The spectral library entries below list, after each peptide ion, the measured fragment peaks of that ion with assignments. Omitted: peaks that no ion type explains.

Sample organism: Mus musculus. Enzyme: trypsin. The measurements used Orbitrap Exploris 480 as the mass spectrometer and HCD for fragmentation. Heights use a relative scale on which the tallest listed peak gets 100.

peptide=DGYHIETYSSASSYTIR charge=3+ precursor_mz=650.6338
[159.076,10] <internal-SA>
[175.119,15] <y1>
[288.204,5] <y2>
[311.172,6] <y5-H2O²⁺>
[371.236,6] <y3-H2O>
[389.251,16] <y3>
[473.178,21] <b4>
[552.313,33] <y4>
[586.263,18] <b5>
[639.343,45] <y5>
[708.356,9] <y6-H2O>
[715.301,26] <b6>
[726.378,100] <y6>
[797.412,30] <y7>
[816.347,45] <b7>
[867.414,6] <y8-NH3>
[884.442,26] <y8>
[953.474,6] <y9-H2O>
[961.411,13] <b8-H2O>
[971.482,21] <y9>
[979.420,13] <b8>
[1048.420,8] <b9-H2O>
[1066.460,6] <b9>
[1135.480,15] <b10-H2O>
Match confidence: 99%

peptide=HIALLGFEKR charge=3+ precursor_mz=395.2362
[157.134,10] <internal-IA-CO>
[175.119,25] <y1>
[185.129,13] <internal-IA>
[223.156,26] <a2>
[251.150,26] <b2>
[290.167,14] <y4²⁺>
[303.213,34] <y2>
[304.178,18] <b3-H2O>
[318.678,11] <y5²⁺>
[322.186,33] <b3>
[334.138,8] <internal-GFE>
[407.275,13] <a4>
[414.248,6] <y3-H2O>
[432.253,36] <y3>
[435.271,58] <b4>
[579.321,30] <y4>
[605.377,12] <b6>
[636.345,100] <y5>
[749.434,21] <y6>
Match confidence: 99%